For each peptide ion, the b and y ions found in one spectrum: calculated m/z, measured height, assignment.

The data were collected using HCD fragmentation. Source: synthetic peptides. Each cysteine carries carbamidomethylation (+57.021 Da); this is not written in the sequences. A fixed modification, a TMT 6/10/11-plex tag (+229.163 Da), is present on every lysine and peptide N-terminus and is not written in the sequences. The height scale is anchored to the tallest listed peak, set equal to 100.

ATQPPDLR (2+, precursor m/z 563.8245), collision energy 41
mass_to_charge 175.119 rel 24 ion y1; mass_to_charge 288.203 rel 100 ion y2; mass_to_charge 301.207 rel 12 ion b1; mass_to_charge 402.255 rel 17 ion b2; mass_to_charge 500.283 rel 1 ion y4; mass_to_charge 530.314 rel 39 ion b3; mass_to_charge 597.336 rel 10 ion y5; mass_to_charge 627.366 rel 3 ion b4;
mass_to_charge 725.394 rel 2 ion y6; mass_to_charge 826.442 rel 5 ion y7; mass_to_charge 839.446 rel 22 ion b6

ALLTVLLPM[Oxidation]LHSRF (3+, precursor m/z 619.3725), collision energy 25
mass_to_charge 166.086 rel 2 ion y1; mass_to_charge 322.187 rel 2 ion y2; mass_to_charge 409.219 rel 6 ion y3; mass_to_charge 452.229 rel 99 ion y7++; mass_to_charge 508.771 rel 13 ion y8++; mass_to_charge 527.375 rel 2 ion b3; mass_to_charge 546.278 rel 9 ion y4; mass_to_charge 565.313 rel 4 ion y9++;
mass_to_charge 614.847 rel 2 ion y10++; mass_to_charge 628.423 rel 14 ion b4; mass_to_charge 659.362 rel 5 ion y5; mass_to_charge 724.449 rel 3 ion b11++; mass_to_charge 727.492 rel 56 ion b5; mass_to_charge 806.398 rel 3 ion y6; mass_to_charge 840.576 rel 60 ion b6; mass_to_charge 903.451 rel 100 ion y7;
mass_to_charge 953.660 rel 33 ion b7; mass_to_charge 1016.535 rel 9 ion y8; mass_to_charge 1129.619 rel 3 ion y9

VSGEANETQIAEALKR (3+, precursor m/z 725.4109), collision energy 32
mass_to_charge 175.119 rel 38 ion y1; mass_to_charge 329.239 rel 39 ion b1; mass_to_charge 358.753 rel 40 ion y4++; mass_to_charge 416.271 rel 12 ion b2; mass_to_charge 458.793 rel 7 ion y6++; mass_to_charge 532.377 rel 3 ion y2; mass_to_charge 579.364 rel 9 ion y8++; mass_to_charge 602.335 rel 25 ion b4;
mass_to_charge 629.888 rel 33 ion y9++; mass_to_charge 645.461 rel 5 ion y3; mass_to_charge 673.372 rel 21 ion b5; mass_to_charge 694.409 rel 14 ion y10++; mass_to_charge 751.430 rel 6 ion y11++; mass_to_charge 786.949 rel 26 ion y12++; mass_to_charge 787.415 rel 38 ion b6; mass_to_charge 845.541 rel 13 ion y5;
mass_to_charge 851.470 rel 6 ion y13++; mass_to_charge 879.981 rel 20 ion y14++; mass_to_charge 916.457 rel 17 ion b7; mass_to_charge 916.578 rel 23 ion y6; mass_to_charge 923.497 rel 100 ion y15++; mass_to_charge 1000.557 rel 43 ion b15++; mass_to_charge 1017.505 rel 13 ion b8; mass_to_charge 1029.662 rel 18 ion y7;
mass_to_charge 1145.564 rel 18 ion b9; mass_to_charge 1157.720 rel 6 ion y8; mass_to_charge 1258.768 rel 4 ion y9; mass_to_charge 1458.727 rel 6 ion b12

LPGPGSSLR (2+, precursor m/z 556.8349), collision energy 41
mass_to_charge 175.119 rel 31 ion y1; mass_to_charge 288.203 rel 4 ion y2; mass_to_charge 308.674 rel 4 ion y6++; mass_to_charge 343.254 rel 50 ion b1; mass_to_charge 375.235 rel 3 ion y3; mass_to_charge 385.711 rel 2 ion y8++; mass_to_charge 440.307 rel 2 ion b2; mass_to_charge 462.267 rel 2 ion y4;
mass_to_charge 497.328 rel 18 ion b3; mass_to_charge 519.289 rel 4 ion y5; mass_to_charge 616.341 rel 9 ion y6; mass_to_charge 651.403 rel 5 ion b5; mass_to_charge 673.363 rel 14 ion y7; mass_to_charge 738.435 rel 4 ion b6; mass_to_charge 770.416 rel 100 ion y8; mass_to_charge 825.467 rel 6 ion b7